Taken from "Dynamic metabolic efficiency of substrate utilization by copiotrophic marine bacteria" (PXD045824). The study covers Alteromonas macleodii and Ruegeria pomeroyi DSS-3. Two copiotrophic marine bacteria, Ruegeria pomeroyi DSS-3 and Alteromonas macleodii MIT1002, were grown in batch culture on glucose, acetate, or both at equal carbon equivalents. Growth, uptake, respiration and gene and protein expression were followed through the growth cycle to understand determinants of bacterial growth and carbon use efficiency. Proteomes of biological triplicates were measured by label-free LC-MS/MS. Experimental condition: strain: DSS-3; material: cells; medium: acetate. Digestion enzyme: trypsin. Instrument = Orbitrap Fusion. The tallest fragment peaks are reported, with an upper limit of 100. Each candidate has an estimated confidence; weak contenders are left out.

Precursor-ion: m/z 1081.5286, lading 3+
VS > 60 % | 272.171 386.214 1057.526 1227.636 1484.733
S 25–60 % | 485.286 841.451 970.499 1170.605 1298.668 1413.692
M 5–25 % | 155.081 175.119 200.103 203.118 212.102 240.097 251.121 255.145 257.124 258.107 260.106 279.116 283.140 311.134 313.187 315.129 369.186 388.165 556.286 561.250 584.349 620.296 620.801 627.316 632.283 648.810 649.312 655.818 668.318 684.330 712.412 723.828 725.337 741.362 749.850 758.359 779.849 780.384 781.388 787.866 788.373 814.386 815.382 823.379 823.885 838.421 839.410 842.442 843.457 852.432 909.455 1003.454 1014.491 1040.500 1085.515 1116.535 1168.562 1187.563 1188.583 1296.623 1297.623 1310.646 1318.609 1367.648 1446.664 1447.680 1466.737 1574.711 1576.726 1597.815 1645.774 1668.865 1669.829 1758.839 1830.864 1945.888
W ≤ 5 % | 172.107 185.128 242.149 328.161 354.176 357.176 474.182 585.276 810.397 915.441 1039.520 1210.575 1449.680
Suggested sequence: FMGPGAAYAHIAMQQAIADAGLSEEQVVNPR
Reliability: confident
Close rivals: none
Molecular formula: C141H220N40O44S2 | Calculated monoisotopic mass: 3241.5649 Da | Precursor mass error: -0.3 ppm | Intensity explained: 78% | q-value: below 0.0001 | Protein match: 3-oxoacyl-[acyl-carrier-protein] synthase 1 (fabB, Q5LKE1) | Residues: 67-97 | Measured neutral mass: 3241.564 Da
Fragment assignments: 155.081 -> int GP | 172.107 -> int QA-CO | 175.119 -> y1+ | 185.128 -> int IA | 200.103 -> int QA | 212.102 -> int NP | 240.097 -> int EQ-H2O | 242.149 -> int AGL | 251.121 -> a2+ | 255.145 -> y2-NH3+ | 257.124 -> int QQ | 258.107 -> int EQ | 260.106 -> int MQ | 272.171 -> y2+ | 279.116 -> b2+ | 283.140 -> int GPGA | 313.187 -> int QAI | 315.129 -> int ADAG | 328.161 -> int QQA | 357.176 -> int EQV | 369.186 -> y3-NH3+ | 386.214 -> y3+ | 388.165 -> int MQQ | 474.182 -> int SEEQ | 485.286 -> y4+ | 561.250 -> b6+ | 584.349 -> y5+ | 585.276 -> b12-H2O++ | 632.283 -> b7+ | 712.412 -> y6+ | 723.828 -> b14++ | 787.866 -> b15++ | 788.373 -> b15++ iso1 | 814.386 -> b16-H2O++ | 823.379 -> b16++ | 823.885 -> b16++ iso1 | 841.451 -> y7+ | 915.441 -> b18++ | 970.499 -> y8+ | 1003.454 -> b10+ | 1039.520 -> y9-H2O+ | 1040.500 -> y9-NH3+ | 1057.526 -> y9+ | 1116.535 -> b11+ | 1170.605 -> y10+ | 1187.563 -> b12+ | 1227.636 -> y11+ | 1297.623 -> y24-NH3++ | 1298.668 -> y12+ | 1318.609 -> b13+ | 1413.692 -> y13+ | 1446.664 -> b14+ | 1447.680 -> b14+ iso1 | 1466.737 -> y14-H2O+ | 1484.733 -> y14+ | 1574.711 -> b15+ | 1597.815 -> y15+ | 1645.774 -> b16+ | 1668.865 -> y16+ | 1758.839 -> b17+